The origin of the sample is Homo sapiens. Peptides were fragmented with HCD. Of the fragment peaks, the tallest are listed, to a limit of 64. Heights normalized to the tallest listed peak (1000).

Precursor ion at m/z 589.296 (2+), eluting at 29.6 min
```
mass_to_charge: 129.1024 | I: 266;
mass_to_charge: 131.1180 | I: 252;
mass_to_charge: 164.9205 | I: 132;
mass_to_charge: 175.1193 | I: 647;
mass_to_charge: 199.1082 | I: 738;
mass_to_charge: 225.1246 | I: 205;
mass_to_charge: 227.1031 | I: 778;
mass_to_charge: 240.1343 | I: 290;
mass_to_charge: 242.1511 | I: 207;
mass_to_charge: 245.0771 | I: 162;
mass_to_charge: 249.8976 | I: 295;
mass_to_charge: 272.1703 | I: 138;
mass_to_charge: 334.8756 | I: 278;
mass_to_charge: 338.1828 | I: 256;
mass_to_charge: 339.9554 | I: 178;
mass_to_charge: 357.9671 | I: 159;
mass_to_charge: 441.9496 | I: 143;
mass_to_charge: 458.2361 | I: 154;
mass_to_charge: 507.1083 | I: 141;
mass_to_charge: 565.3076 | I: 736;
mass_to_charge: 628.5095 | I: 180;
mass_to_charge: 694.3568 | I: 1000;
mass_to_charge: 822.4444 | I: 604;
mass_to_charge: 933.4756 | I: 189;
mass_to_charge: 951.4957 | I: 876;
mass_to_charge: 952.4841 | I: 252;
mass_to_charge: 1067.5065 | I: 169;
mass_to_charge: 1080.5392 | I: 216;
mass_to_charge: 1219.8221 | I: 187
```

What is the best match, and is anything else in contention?
PEEKEQVYR, probability 0.99

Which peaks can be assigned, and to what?
175.1193 [y1], 338.1828 [y2], 565.3076 [y4], 694.3568 [y5], 822.4444 [y6], 951.4957 [y7], 1080.5392 [y8], 227.1031 [b2], 933.4756 [y7-H2O], 199.1082 [a2]

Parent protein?
Homologous-pairing protein 2 homolog (PSMC3IP, Q9P2W1), residues 156 to 164.